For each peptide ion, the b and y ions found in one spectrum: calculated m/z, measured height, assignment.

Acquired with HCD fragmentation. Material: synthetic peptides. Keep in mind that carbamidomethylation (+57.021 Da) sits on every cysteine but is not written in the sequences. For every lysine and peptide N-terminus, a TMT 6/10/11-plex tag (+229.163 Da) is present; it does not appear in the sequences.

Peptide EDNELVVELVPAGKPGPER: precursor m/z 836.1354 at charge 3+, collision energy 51
175.119	15	y1
359.213	13	b1
401.214	2	y3
458.236	2	y4
474.240	37	b2
555.289	13	y5
569.333	1	y9^2
588.283	33	b3
717.325	100	b4
830.409	49	b5
929.478	17	b6
969.568	1	y7
1028.546	3	b7
1137.658	5	y9

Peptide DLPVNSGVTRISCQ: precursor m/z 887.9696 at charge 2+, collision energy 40
147.076	6	y1
307.107	5	y2
345.197	100	b1
394.139	2	y3
458.281	31	b2
555.334	9	b3
634.862	2	b10^2
654.402	10	b4
768.445	5	b5
855.477	2	b6
912.499	4	b7
920.462	3	y8
1007.494	4	y9
1011.567	2	b8
1121.537	5	y10
1317.658	12	y12
1430.742	6	y13

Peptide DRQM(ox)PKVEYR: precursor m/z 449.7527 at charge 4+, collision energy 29
175.119	13	y1
251.153	13	b2^2
338.182	63	y2
340.873	7	y6^3
345.197	7	b1
443.929	10	b7^3
462.279	7	y5^2
467.225	7	y3
484.605	7	y9^3
486.943	100	b8^3
501.298	3	b2
510.806	57	y6^2
541.297	17	b9^3
566.293	7	y4
584.323	3	y7^2

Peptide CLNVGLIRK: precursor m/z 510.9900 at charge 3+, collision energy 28
266.692	6	y2^2
323.234	38	y3^2
376.276	100	y1
379.776	4	y4^2
390.201	30	b1
408.287	8	y5^2
457.821	8	y6^2
503.285	22	b2
514.843	16	y7^2
532.377	4	y2
571.385	54	y8^2
578.347	40	b8^2
617.328	80	b3
716.396	22	b4
773.418	86	b5
815.566	10	y5
886.502	48	b6
999.586	10	b7
1028.678	6	y7
1141.762	4	y8

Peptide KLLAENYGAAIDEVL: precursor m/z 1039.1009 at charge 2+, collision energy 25
132.102	1	y1
475.240	1	y4
587.428	5	b1
588.324	2	y5
645.895	9	b7^2
659.361	1	y6
674.405	10	b8^2
700.512	3	b2
709.924	29	b9^2
745.443	76	b10^2
787.420	1	y8
801.985	50	b11^2
813.596	5	b3
859.498	57	b12^2
884.633	5	b4
924.019	100	b13^2
950.483	2	y9
973.554	61	b14^2
1013.676	5	b5
1127.719	4	b6
1290.782	4	b7
1347.804	2	b8
1418.841	4	b9
1489.878	3	b10
1602.962	1	b11